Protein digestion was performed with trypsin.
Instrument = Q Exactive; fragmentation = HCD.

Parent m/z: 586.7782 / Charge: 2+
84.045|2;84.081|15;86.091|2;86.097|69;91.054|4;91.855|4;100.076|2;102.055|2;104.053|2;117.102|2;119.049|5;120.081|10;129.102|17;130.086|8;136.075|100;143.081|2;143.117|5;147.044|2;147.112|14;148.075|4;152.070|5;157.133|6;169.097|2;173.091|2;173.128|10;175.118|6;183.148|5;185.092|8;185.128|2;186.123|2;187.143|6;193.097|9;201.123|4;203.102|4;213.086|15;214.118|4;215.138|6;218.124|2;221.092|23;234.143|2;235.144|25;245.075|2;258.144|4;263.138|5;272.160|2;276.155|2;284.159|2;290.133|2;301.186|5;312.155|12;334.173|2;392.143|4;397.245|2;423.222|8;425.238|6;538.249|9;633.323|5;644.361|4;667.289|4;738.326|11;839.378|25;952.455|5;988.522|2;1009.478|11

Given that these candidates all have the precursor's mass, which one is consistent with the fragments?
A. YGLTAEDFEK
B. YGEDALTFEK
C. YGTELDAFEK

Best fit: A
The number of matched b and y ions is 11 for A, 6 for B and 6 for C.

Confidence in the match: 0.99
Ions assigned:
84.045 → imm. E-H2O
84.081 → imm. K-NH3
86.097 → imm. L/I
102.055 → imm. E
120.081 → imm. F
129.102 → y1-H2O
130.086 → y1-NH3
136.075 → imm. Y
147.112 → y1
173.091 → TA internal
187.143 → LT-CO internal
193.097 → a2
215.138 → LT internal
221.092 → b2
245.075 → ED internal
258.144 → y2-H2O
272.160 → GLT internal
276.155 → y2
334.173 → b3
392.143 → EDF internal
423.222 → y3
538.249 → y4
667.289 → y5
738.326 → y6
839.378 → y7
952.455 → y8
1009.478 → y9